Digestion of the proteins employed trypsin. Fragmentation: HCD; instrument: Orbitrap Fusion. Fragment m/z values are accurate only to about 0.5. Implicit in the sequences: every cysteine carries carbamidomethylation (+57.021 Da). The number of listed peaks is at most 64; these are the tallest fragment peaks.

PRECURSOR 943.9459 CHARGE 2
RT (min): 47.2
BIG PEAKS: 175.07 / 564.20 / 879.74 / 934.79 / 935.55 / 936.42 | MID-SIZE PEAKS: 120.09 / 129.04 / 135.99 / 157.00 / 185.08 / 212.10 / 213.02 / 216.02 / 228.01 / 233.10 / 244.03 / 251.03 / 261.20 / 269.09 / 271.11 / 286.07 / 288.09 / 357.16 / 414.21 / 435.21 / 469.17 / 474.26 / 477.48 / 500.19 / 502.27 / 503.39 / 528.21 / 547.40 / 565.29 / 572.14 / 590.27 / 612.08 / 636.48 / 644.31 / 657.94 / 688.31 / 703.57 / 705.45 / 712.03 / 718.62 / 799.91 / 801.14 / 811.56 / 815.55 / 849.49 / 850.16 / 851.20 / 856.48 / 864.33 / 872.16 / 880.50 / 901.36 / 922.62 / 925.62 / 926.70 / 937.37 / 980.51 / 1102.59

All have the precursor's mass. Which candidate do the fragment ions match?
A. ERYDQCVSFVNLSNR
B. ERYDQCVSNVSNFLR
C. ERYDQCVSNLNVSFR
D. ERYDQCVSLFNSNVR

The answer is B. Series b and y, matched ions: 10 for A, 13 for B, 9 for C and 9 for D.

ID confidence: 99%
Ion assignments: 175.07 y1; 288.09 y2; 435.21 y3; 636.48 y5; 849.49 y7; 936.42 y8; 469.17 y8 2+; 879.74 y14 2+; 286.07 b2; 564.20 b4; 157.00 y1-H2O; 271.11 y2-NH3; 269.09 b2-NH3; 934.79 parent-H2O 2+; 120.09 immonium F; 135.99 immonium Y; 565.29 b4 isotope; 937.37 y8 isotope